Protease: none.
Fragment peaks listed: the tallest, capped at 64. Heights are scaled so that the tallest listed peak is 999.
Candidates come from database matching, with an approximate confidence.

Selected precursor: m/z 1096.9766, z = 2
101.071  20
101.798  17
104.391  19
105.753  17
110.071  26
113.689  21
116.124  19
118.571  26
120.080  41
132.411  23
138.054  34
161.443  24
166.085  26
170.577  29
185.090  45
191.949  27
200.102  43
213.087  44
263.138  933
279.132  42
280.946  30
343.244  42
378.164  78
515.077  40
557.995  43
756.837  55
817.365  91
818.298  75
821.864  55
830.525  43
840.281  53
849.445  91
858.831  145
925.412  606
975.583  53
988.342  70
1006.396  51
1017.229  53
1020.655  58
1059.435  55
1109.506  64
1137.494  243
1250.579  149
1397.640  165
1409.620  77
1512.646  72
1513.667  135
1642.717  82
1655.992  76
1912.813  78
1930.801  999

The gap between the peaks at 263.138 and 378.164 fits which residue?
The gap equals 115.026 and corresponds to aspartate (D), which has a residue mass of 115.027.

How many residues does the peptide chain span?
It contains 19 residues.

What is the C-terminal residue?
F (phenylalanine).

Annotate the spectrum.
ion	m/z
Q immonium	101.071
F immonium	120.080
y1	166.085
DP-CO internal	185.090
b2	200.102
DP internal	213.087
y2	263.138
y3	378.164
b13++	756.837
b8	925.412
b10	1137.494
b11	1250.579
b12	1397.640
b17	1930.801

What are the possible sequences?
AQGSYRFDPDLFDESSDPF
Estimated confidence: 0.99

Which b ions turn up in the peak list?
b2, b8, b10, b11, b12, b13 and b17.